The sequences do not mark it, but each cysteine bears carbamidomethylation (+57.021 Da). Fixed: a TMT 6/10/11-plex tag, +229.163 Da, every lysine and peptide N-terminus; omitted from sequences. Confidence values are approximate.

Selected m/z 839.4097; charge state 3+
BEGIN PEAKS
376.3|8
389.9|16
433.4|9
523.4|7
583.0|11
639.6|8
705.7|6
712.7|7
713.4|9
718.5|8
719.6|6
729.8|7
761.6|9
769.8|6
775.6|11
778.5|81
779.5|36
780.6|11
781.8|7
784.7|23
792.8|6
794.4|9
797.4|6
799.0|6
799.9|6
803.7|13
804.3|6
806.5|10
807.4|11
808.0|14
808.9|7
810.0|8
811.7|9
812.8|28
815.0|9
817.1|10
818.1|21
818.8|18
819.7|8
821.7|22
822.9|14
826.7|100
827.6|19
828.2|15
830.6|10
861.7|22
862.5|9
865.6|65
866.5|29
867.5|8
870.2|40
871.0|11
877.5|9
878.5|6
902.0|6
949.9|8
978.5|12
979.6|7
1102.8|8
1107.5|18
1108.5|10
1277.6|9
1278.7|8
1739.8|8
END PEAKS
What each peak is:
- 376.3: y1
- 523.4: y2
- 778.5: y5
- 389.9: y5(2+)
- 865.6: y6
- 433.4: y6(2+)
- 705.7: y11(2+)
- 806.5: b5
- 877.5: b6
- 1107.5: b8
- 583.0: b9(2+)
- 1277.6: b10
- 639.6: b10(2+)
- 826.7: b13(2+)
- 870.2: b14(2+)
- 811.7: y13-H2O(2+)
- 978.5: b7 or y7
- 779.5: y5+i
- 866.5: y6+i
- 878.5: b6+i
- 1108.5: b8+i
- 1278.7: b10+i
ID: CSAEEATEGLM[+15.9949]NLSPSAM[+15.9949]K (99%)
Mods: oxidation on M11 and oxidation on M18; Formula: C97[13C]8H176N24[15N]2O38S3; Intensity explained: 53%; Precursor neutral mass: 2515.207 Da; Order taken from the database: C1-E5, T7-E8, M11-L13, P15-A17

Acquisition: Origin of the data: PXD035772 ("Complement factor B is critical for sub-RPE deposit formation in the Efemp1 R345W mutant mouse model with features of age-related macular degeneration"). Sampled organism(s): Mus musculus. The proteins had been digested by trypsin. Fragment spectra were generated by CID and measured on Orbitrap Fusion Lumos. MS2 resolution: low (0.5 m/z tolerance).